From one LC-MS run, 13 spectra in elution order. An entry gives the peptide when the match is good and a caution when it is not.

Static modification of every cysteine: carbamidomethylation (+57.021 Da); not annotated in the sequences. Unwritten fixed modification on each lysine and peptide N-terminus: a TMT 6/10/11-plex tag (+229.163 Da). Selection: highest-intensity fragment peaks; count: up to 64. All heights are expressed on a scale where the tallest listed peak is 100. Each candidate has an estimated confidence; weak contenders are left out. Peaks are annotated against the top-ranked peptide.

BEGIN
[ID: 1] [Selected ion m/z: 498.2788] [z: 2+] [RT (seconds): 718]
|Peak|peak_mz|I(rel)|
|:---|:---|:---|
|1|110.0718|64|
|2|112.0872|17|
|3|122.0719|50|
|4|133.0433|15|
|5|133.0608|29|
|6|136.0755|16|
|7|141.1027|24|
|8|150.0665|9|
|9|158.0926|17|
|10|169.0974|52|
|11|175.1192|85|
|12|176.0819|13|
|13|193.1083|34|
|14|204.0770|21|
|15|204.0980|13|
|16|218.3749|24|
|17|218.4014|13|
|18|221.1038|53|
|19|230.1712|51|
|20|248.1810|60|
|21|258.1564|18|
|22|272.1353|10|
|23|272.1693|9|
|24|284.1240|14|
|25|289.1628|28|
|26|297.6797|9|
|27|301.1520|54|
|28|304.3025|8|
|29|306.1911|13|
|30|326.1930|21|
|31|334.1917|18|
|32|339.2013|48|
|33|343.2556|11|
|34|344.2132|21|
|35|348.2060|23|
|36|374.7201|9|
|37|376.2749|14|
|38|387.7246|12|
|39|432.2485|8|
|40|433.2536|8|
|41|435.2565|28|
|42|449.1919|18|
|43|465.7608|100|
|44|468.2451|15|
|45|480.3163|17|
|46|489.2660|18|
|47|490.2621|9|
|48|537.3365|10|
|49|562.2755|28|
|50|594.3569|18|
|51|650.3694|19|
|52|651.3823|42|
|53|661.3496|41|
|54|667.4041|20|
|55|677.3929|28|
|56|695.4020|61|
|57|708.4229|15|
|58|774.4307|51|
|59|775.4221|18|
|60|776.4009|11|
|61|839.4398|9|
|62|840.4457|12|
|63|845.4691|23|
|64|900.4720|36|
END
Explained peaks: 110.0718 (imm H) | 133.0608 (y1) | 204.0980 (y2) | 230.1712 (intact tag) | 284.1240 (y3-NH3) | 297.6797 (b4++) | 301.1520 (y3) | 339.2013 (b5-H2O++) | 343.2556 (b1) | 348.2060 (b5++) | 387.7246 (b6-H2O++) | 432.2485 (b7++) | 480.3163 (b2) | 489.2660 (precursor-H2O++) | 537.3365 (b3) | 594.3569 (b4) | 677.3929 (b5-H2O) | 695.4020 (b5)
Putative peptide: LHGGTPAN 99%
PTMs: only the fixed ones
Elemental formula: C40[13C]4H71N12[15N]O13
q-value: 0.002

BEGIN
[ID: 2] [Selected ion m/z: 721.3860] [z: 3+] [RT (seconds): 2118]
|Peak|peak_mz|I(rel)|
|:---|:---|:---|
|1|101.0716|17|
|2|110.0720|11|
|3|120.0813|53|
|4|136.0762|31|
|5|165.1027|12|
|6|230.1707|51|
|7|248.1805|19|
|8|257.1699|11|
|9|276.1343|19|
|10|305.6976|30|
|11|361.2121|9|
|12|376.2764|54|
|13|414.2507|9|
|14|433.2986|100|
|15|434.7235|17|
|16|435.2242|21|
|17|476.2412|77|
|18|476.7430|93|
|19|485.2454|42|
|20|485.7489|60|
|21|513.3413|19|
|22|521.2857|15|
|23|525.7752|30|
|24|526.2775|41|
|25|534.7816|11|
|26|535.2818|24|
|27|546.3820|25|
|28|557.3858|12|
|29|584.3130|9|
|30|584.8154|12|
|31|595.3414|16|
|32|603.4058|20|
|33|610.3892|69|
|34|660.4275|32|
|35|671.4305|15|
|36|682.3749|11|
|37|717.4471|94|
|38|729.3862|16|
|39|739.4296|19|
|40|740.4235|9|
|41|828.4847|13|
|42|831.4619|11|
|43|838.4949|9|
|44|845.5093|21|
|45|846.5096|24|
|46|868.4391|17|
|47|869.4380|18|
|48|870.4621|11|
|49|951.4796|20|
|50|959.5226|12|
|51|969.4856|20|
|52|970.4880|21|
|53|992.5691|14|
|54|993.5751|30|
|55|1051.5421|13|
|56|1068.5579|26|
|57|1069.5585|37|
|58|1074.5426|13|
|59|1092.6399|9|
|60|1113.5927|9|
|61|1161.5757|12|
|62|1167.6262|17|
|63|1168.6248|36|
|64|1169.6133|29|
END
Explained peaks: 101.0716 (imm Q) | 110.0720 (imm H) | 136.0762 (imm Y) | 230.1707 (intact tag) | 257.1699 (y2++) | 305.6976 (y3++) | 361.2121 (y4-H2O++) | 376.2764 (y1) | 513.3413 (y2) | 557.3858 (b3) | 610.3892 (y3) | 671.4305 (b4) | 739.4296 (y4) | 831.4619 (b5) | 838.4949 (y5) | 959.5226 (b6) | 1074.5426 (b7) | 1161.5757 (b8)
Putative peptide: LTLNCQN[+0.9840]SYVEPHK 95%
PTMs: deamidation on N7
Elemental formula: C89[13C]8H154N22[15N]2O29S
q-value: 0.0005

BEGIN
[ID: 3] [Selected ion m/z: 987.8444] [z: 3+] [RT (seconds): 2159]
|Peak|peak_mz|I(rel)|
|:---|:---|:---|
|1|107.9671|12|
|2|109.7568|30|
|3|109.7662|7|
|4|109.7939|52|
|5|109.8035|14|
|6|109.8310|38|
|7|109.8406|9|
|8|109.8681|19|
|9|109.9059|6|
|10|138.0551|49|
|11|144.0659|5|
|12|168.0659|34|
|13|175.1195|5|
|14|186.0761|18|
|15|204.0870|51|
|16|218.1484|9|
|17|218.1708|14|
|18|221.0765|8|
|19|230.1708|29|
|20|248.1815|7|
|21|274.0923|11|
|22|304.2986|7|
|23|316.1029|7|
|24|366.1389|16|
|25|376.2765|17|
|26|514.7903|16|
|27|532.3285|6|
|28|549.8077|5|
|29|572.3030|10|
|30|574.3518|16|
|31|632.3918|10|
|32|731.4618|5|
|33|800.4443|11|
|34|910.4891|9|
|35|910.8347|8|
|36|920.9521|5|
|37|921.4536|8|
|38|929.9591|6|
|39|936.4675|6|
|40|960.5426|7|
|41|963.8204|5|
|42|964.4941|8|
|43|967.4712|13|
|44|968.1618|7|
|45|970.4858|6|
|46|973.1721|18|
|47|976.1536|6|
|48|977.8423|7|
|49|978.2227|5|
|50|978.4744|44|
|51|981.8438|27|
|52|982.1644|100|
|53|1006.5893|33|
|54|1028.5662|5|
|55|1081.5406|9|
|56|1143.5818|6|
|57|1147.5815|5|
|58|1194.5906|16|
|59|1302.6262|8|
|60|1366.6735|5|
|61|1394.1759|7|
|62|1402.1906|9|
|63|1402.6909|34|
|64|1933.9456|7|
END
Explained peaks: no assignments
Putative peptide: no peptide assigned

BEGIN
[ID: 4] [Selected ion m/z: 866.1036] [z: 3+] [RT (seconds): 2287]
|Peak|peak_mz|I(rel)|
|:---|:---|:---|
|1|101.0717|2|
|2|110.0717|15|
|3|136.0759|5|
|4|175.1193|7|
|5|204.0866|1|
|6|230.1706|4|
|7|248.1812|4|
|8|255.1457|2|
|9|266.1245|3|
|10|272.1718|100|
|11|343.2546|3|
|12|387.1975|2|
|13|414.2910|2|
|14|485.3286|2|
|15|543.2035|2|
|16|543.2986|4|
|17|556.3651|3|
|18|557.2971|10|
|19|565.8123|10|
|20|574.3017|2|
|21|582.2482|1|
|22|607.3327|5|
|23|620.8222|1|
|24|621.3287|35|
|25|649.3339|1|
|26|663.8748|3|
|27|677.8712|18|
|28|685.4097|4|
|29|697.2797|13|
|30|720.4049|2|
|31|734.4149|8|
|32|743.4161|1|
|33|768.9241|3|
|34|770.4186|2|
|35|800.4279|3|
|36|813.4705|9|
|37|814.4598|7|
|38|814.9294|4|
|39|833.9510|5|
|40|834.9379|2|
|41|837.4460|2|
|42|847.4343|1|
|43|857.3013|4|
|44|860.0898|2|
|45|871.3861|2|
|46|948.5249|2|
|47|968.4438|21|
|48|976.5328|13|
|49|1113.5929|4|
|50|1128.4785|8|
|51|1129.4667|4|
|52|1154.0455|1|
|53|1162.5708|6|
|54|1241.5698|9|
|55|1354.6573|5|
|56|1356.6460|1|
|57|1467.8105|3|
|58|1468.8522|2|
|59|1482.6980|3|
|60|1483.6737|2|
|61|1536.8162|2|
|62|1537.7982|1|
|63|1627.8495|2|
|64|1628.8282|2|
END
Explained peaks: 101.0717 (imm Q) | 110.0717 (imm H) | 136.0759 (imm Y) | 175.1193 (y1) | 230.1706 (intact tag) | 255.1457 (y2-NH3) | 266.1245 (HQ internal) | 272.1718 (y2) | 343.2546 (b1) | 387.1975 (y3) | 414.2910 (b2) | 485.3286 (b3) | 543.2035 (PSQDD internal) | 556.3651 (b4) | 557.2971 (b8++) | 621.3287 (b9++) | 677.8712 (b10++) | 685.4097 (b5) | 734.4149 (b11++) | 813.4705 (b6) | 860.0898 (precursor-NH3+++) | 871.3861 (y8) | 968.4438 (y9) | 976.5328 (b7) | 1113.5929 (b8) | 1128.4785 (y10) | 1154.0455 (b19-NH3++) | 1162.5708 (b19++) | 1241.5698 (y11) | 1354.6573 (y12) | 1467.8105 (b11) | 1482.6980 (y13) | 1627.8495 (b12)
Putative peptide: LAAAEQYHQILCPGPSQDDPR selected as M+1 99%
PTMs: only the fixed ones
Elemental formula: C109[13C]4H176N31[15N]O36S
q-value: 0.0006

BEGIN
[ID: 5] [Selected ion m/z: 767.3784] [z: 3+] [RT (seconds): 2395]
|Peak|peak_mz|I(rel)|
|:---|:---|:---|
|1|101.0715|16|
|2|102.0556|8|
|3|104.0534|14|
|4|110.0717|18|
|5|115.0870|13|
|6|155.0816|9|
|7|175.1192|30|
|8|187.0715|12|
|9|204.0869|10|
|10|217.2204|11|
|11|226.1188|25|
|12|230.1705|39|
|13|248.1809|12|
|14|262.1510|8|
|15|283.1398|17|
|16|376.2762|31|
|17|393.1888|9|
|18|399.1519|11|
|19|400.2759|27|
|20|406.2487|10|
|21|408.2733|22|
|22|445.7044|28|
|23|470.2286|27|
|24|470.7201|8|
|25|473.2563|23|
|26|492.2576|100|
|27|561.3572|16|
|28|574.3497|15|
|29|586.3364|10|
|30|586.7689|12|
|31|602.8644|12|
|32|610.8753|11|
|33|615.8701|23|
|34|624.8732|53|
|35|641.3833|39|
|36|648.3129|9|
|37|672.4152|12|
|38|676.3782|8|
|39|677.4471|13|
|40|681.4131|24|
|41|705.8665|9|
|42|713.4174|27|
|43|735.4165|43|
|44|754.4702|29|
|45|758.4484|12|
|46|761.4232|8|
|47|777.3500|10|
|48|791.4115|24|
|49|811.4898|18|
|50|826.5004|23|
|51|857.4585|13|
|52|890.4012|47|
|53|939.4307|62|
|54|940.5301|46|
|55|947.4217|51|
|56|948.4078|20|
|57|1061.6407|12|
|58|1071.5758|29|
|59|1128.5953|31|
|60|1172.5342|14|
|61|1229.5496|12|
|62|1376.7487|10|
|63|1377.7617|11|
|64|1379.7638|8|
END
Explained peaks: 101.0715 (imm Q) | 102.0556 (imm E) | 104.0534 (imm M) | 175.1192 (y1) | 230.1705 (intact tag) | 283.1398 (GPQ internal) | 399.1519 (P[+15.9949]P[+15.9949]GD internal) | 400.2759 (b2) | 445.7044 (y8++) | 492.2576 (y4) | 586.7689 (y11++) | 641.3833 (b5) | 754.4702 (b6) | 777.3500 (y7) | 811.4898 (b7) | 890.4012 (y8) | 940.5301 (b8) | 947.4217 (y9) | 1071.5758 (b9) | 1128.5953 (b10) | 1172.5342 (y11) | 1229.5496 (y12)
Putative peptide: GLP[+15.9949]GALGEMGPQGP[+15.9949]P[+15.9949]GDP[+15.9949]GFR 70%; alternatively something unlisted 30%

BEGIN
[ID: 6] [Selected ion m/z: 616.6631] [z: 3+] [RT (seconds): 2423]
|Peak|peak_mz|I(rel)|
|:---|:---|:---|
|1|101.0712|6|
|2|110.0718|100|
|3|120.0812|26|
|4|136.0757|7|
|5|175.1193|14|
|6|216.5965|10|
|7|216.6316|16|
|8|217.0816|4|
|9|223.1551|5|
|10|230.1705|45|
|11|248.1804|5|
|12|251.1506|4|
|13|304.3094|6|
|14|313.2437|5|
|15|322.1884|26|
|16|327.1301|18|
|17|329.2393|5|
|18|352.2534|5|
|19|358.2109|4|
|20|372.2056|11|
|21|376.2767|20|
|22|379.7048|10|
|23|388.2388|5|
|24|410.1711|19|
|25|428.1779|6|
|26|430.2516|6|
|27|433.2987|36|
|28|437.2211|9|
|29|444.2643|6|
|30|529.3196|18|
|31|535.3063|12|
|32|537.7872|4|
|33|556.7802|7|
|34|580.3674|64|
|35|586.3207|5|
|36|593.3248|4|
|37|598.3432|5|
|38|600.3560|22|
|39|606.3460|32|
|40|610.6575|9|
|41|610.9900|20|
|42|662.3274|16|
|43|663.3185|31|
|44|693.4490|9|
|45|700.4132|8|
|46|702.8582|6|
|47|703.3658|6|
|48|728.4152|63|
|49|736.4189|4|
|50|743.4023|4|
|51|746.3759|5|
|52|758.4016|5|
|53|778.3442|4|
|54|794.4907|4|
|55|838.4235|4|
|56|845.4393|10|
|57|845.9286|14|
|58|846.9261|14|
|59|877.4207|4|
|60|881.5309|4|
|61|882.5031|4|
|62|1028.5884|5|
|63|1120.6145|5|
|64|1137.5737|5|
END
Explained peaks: 120.0812 (imm F) | 223.1551 (y2-H2O++) | 230.1705 (intact tag) | 329.2393 (b1) | 376.2767 (y1) | 437.2211 (y5++) | 444.2643 (b2) | 556.7802 (b7++) | 610.6575 (precursor-H2O+++) | 610.9900 (precursor-NH3+++) | 702.8582 (y9++) | 703.3658 (y9++ isotope) | 736.4189 (y4)
Putative peptide: VDVFREDLCSK with a sodium ion in place of a proton (+21.982 Da) (unlocalised) 40%; alternatively something unlisted 60%

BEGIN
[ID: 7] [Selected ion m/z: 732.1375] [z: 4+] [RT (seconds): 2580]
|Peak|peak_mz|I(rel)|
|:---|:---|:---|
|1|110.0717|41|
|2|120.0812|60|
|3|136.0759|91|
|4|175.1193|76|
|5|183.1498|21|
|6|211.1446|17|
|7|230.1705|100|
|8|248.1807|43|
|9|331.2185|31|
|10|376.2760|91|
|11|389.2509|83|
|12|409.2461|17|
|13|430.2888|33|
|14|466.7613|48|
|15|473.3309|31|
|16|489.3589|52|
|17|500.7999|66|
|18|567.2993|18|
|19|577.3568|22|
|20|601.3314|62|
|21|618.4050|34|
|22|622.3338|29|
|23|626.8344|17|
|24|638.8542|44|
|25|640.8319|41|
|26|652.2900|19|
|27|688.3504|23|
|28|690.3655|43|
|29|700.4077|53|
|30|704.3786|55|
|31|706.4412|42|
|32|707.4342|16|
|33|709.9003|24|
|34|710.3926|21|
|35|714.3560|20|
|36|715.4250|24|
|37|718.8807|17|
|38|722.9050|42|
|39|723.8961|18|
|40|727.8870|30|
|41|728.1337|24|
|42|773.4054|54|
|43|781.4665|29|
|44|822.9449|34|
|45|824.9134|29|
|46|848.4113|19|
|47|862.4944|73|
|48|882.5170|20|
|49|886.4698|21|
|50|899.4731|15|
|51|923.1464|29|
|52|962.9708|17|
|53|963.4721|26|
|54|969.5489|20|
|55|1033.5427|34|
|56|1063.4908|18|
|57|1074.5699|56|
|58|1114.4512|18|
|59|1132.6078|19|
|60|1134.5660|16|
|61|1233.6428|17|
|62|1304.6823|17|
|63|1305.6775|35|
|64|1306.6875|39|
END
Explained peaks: 120.0812 (imm F) | 175.1193 (y1) | 230.1705 (intact tag) | 409.2461 (b3++) | 466.7613 (b4++) | 500.7999 (y6++) | 567.2993 (b6++) | 638.8542 (y8++) | 640.8319 (b7++) | 690.3655 (b8++) | 718.8807 (b9++) | 773.4054 (y11++) | 822.9449 (y12++) | 824.9134 (b11++) | 962.9708 (b13++) | 963.4721 (b13++ isotope)
Putative peptide: DKDDNSFVGPDFEPWANKR selected as M+1 99%
PTMs: only the fixed ones
Elemental formula: C123[13C]12H201N30[15N]3O39
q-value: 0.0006

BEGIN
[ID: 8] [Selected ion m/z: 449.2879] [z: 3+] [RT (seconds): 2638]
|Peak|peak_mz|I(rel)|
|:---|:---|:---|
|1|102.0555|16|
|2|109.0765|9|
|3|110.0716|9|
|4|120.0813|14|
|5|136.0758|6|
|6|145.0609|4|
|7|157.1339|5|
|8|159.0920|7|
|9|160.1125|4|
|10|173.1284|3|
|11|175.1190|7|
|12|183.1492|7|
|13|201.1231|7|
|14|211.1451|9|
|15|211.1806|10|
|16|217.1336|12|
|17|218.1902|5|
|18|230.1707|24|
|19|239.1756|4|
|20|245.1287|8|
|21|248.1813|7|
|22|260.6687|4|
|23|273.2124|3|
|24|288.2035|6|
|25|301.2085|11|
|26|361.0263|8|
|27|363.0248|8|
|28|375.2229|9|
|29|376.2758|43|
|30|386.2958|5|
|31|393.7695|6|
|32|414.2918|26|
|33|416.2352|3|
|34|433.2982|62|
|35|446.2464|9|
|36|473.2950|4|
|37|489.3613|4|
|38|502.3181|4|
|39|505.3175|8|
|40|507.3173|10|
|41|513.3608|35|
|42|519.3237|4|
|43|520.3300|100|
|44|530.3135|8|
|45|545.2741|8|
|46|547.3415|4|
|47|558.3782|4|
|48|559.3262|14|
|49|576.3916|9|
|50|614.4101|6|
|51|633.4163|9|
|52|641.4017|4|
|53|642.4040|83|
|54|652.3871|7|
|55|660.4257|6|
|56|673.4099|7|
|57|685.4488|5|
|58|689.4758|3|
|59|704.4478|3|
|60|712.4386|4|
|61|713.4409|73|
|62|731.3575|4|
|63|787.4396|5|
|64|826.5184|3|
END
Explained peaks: 102.0555 (imm E) | 145.0609 (SG internal) | 173.1284 (LS-CO internal) | 201.1231 (LS internal) | 230.1707 (intact tag) | 260.6687 (y3++) | 273.2124 (a1) | 301.2085 (b1) | 376.2758 (y1) | 386.2958 (a2) | 414.2918 (b2) | 433.2982 (y2) | 502.3181 (y3-H2O) | 513.3608 (b3) | 520.3300 (y3) | 614.4101 (a4) | 633.4163 (y4) | 642.4040 (b4) | 685.4488 (a5) | 704.4478 (y5) | 713.4409 (b5) | 826.5184 (b6)
Putative peptide: AIVEALSGK 99%
PTMs: only the fixed ones
Elemental formula: C55[13C]8H110N12[15N]2O17
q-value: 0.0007

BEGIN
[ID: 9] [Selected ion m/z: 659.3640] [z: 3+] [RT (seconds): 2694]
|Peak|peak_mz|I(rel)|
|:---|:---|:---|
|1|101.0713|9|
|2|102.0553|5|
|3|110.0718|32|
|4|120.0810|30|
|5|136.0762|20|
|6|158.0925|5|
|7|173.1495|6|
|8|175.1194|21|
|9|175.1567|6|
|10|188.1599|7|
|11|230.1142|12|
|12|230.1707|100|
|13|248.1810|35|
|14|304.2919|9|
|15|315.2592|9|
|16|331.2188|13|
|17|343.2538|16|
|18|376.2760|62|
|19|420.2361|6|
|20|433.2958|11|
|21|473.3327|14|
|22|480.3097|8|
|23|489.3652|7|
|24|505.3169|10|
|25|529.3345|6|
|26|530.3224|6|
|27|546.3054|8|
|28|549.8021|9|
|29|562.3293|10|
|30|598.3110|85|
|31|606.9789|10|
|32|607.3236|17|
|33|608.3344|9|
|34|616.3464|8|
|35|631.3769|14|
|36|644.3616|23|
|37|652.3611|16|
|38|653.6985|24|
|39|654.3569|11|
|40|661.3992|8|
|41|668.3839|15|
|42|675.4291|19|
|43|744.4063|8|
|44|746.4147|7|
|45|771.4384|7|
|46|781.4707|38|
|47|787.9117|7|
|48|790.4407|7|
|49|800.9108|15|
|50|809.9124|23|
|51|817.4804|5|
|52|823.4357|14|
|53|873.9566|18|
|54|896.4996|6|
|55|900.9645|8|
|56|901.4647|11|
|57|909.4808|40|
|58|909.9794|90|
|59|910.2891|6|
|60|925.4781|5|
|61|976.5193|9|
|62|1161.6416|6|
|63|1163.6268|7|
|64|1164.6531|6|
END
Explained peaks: 101.0713 (imm Q) | 102.0553 (imm E) | 136.0762 (imm Y) | 230.1707 (intact tag) | 331.2188 (b1) | 376.2760 (y1) | 505.3169 (y2) | 546.3054 (b4) | 607.3236 (y8-NH3++) | 653.6985 (precursor-NH3+++) | 668.3839 (y3) | 744.4063 (y11++) | 746.4147 (b6) | 781.4707 (y4) | 787.9117 (y12++) | 823.4357 (y13++) | 901.4647 (y5-NH3)
Putative peptide: TASGVTQLADIYEK with a sodium ion in place of a proton (+21.982 Da) (unlocalised) 90%

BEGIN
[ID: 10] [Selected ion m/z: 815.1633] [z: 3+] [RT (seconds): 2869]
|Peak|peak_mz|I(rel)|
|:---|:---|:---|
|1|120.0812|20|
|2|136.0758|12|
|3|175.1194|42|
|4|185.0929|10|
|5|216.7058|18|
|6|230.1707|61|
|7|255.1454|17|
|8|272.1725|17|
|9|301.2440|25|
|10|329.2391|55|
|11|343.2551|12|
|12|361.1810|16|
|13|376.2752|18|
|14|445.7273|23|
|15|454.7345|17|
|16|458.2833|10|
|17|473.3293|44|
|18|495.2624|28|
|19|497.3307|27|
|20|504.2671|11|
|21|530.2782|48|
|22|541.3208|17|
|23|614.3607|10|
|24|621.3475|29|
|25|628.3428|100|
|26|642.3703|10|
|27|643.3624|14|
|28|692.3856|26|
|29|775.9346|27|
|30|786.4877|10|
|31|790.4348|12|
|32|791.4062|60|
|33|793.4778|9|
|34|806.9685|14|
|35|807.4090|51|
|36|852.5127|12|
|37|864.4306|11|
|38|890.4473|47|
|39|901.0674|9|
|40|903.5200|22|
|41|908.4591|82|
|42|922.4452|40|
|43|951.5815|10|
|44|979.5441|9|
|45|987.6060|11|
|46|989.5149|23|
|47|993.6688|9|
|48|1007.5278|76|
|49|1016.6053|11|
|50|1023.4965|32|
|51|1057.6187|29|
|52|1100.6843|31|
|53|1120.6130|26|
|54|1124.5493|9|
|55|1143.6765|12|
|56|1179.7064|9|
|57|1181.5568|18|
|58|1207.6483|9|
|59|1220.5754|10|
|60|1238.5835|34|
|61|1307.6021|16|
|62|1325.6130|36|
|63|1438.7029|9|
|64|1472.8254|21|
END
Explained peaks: 136.0758 (imm Y) | 230.1707 (intact tag) | 301.2440 (a1) | 329.2391 (b1) | 376.2752 (y1) | 473.3293 (y2) | 497.3307 (y4++) | 541.3208 (b3) | 642.3703 (b4) | 852.5127 (b6) | 901.0674 (y12++) | 951.5815 (y13++) | 993.6688 (y4) | 1057.6187 (y15++) | 1179.7064 (y6)
Putative peptide: VPDTPLLQGIADYKPK selected as M+1 99%
PTMs: only the fixed ones
Elemental formula: C105[13C]12H191N22[15N]3O30
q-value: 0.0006

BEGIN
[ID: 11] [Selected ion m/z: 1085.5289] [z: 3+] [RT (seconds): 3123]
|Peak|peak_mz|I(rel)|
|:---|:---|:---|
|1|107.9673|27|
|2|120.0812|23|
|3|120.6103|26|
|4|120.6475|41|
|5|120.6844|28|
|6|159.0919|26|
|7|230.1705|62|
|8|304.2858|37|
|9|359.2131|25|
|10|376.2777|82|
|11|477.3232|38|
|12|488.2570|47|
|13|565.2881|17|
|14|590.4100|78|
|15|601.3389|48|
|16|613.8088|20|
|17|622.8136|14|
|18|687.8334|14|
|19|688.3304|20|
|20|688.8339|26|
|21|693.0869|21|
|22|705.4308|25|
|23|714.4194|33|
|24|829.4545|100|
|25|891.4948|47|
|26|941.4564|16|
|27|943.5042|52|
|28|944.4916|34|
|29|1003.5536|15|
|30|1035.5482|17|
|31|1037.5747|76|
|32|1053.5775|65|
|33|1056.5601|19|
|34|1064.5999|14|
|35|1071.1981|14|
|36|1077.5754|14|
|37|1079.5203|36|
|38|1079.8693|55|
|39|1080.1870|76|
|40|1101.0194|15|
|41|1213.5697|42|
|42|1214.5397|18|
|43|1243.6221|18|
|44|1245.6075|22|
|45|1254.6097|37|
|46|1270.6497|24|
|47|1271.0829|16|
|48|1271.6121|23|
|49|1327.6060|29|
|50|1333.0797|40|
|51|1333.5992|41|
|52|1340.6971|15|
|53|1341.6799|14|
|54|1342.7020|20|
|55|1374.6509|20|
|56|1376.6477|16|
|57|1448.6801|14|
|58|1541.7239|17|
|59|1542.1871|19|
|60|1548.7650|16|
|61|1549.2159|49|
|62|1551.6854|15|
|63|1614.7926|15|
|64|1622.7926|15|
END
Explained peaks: no assignments
Putative peptide: unidentified

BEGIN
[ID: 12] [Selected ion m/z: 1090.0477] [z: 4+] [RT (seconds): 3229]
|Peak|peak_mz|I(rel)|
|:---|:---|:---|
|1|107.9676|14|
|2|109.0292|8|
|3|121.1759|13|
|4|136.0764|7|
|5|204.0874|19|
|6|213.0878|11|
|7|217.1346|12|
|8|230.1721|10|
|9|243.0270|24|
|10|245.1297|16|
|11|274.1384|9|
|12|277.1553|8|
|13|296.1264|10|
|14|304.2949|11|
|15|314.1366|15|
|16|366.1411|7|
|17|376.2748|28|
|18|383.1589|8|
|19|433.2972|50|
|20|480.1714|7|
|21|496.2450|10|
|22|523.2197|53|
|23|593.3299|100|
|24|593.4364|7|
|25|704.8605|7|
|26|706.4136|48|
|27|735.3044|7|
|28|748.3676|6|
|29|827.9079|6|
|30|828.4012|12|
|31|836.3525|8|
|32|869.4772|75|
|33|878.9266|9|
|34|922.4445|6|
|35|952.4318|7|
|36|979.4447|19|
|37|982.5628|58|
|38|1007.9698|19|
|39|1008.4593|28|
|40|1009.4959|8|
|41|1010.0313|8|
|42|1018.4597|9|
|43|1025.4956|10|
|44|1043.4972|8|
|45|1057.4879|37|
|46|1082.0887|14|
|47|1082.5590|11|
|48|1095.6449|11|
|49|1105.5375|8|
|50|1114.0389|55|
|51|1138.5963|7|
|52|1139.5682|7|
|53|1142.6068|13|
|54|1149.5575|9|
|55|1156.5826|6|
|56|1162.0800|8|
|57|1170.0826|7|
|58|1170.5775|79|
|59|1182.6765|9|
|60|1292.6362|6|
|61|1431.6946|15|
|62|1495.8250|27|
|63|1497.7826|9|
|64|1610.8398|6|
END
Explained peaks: 136.0764 (imm Y) | 213.0878 (DP internal) | 217.1346 (PF-CO internal) | 230.1721 (intact tag) | 245.1297 (PF internal) | 277.1553 (IY internal) | 296.1264 (PDT-H2O internal) | 314.1366 (PDT internal) | 376.2748 (y1) | 433.2972 (y2) | 523.2197 (PFYD internal) | 593.3299 (y3) | 704.8605 (b10++) | 706.4136 (y4) | 735.3044 (PFYDPD internal) | 827.9079 (b12++) | 869.4772 (y5) | 878.9266 (y13-NH3++) | 979.4447 (b15++) | 982.5628 (y6) | 1007.9698 (b16++) | 1009.4959 (y15++) | 1057.4879 (b17++) | 1095.6449 (y7) | 1105.5375 (b18-NH3++) | 1114.0389 (b18++) | 1142.6068 (b8) | 1162.0800 (b19-NH3++) | 1170.5775 (b19++) | 1182.6765 (y8) | 1292.6362 (b21++) | 1431.6946 (b23++) | 1495.8250 (y11) | 1610.8398 (y12)
Putative peptide: NM[+15.9949]QEPIALHEMDTSN[+0.9840]GVLLPFYDPDTSIIYLCGK 85%; alternatively NMQEP[+15.9949]IALHEMDTSN[+0.9840]GVLLPFYDPDTSIIYLCGK 5%
Too few site-determining ions to place the modification firmly.
PTMs: oxidation on M2 and deamidation on N15
Elemental formula: C188[13C]8H304N42[15N]2O61S3
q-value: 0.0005

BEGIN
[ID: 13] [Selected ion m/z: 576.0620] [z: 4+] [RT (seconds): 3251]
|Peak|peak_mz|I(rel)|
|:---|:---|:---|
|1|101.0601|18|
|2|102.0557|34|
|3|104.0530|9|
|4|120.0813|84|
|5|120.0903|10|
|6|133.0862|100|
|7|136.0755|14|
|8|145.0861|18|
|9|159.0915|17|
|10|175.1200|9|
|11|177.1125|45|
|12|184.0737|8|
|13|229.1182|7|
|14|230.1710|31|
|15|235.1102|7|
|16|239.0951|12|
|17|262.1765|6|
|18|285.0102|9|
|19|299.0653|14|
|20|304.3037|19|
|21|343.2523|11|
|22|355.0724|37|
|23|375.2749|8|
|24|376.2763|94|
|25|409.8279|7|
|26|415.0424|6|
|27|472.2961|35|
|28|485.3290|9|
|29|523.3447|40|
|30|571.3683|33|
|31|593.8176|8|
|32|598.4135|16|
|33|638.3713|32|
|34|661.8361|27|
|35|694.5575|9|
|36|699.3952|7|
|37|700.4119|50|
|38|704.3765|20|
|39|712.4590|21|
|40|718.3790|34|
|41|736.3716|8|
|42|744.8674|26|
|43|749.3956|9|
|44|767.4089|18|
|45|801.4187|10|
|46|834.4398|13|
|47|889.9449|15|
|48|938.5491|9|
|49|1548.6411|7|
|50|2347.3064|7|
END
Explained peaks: 102.0557 (imm E) | 104.0530 (imm M) | 120.0813 (imm F) | 229.1182 (EV internal) | 230.1710 (intact tag) | 262.1765 (y2++) | 343.2523 (b1) | 376.2763 (y1) | 472.2961 (b2) | 523.3447 (y2) | 571.3683 (b3) | 593.8176 (y8++) | 638.3713 (y3) | 700.4119 (b4) | 744.8674 (y11++) | 801.4187 (y12++)
Putative peptide: LEVELGNMQGLVEDFK with a sodium ion in place of a proton (+21.982 Da); the site is not settled 90%

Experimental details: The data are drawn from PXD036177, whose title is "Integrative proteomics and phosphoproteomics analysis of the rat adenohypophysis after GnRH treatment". The sample material stems from Rattus norvegicus. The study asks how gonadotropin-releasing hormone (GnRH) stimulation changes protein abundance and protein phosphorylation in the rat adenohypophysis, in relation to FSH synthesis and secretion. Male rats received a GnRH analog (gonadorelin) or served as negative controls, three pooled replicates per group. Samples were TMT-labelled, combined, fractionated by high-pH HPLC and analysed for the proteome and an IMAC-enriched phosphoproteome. Sample conditions: material: adenohypophysis; multiplexed conditions: negative control and GnRH (gonadorelin) treated. The peptides come from proteins digested with trypsin. The mass spectrometer used was Q Exactive HF, with HCD as the fragmentation method.